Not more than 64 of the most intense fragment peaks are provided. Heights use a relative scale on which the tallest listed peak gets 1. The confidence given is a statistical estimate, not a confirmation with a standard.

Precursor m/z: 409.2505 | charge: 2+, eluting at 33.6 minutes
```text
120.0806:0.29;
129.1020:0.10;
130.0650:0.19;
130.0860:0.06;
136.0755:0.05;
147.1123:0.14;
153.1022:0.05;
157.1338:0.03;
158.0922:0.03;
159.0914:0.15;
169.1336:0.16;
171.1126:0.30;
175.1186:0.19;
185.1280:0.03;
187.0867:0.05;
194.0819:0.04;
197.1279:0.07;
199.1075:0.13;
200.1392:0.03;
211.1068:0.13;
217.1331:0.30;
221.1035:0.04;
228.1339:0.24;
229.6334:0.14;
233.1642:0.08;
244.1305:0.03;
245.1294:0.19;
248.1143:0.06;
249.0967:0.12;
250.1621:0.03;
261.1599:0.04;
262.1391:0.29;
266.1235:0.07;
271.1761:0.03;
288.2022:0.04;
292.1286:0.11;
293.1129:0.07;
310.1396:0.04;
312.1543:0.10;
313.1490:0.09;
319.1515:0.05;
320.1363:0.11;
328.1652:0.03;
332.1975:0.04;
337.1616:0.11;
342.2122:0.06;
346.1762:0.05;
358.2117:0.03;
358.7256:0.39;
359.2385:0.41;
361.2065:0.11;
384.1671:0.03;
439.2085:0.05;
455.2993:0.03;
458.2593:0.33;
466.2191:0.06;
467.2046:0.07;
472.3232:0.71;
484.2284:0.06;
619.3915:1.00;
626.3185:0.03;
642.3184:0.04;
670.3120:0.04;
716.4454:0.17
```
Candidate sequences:
- TPFIAIR (prob. 99%)
Calculated monoisotopic mass: 816.4858 Da; Mass error: +0.8 ppm; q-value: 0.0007; Order not shown by the fragments: none
Fragment matches:
y1 +R 175.1186
y2 +I 288.2022
y3 +A 359.2385
y4 +I 472.3232
y5 +F 619.3915
y6 +P 716.4454
y6++ 358.7256
b2 +TP 199.1075
b3 +F 346.1762
y1-NH3 158.0922
y2-NH3 271.1761
y3-NH3 342.2122
y4-NH3 455.2993
b3-H2O 328.1652
a2 171.1126
internal-IA-CO 157.1338
internal-IA 185.1280
internal-PF-CO 217.1331
internal-FI-CO 233.1642
internal-PF 245.1294
internal-FI 261.1599
internal-FIA 332.1975
internal-PFI 358.2117
imm. F 120.0806

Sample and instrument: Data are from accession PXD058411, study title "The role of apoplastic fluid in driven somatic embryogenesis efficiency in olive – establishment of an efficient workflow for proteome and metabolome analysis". The sample was obtained from Olea europaea subsp. europaea. Sample details: strain: cultivar Galega vulgar, embryogenic line; material: conditioned culture medium (secretome). Peptides were generated by digestion with trypsin. MS instrument: Orbitrap Exploris 240.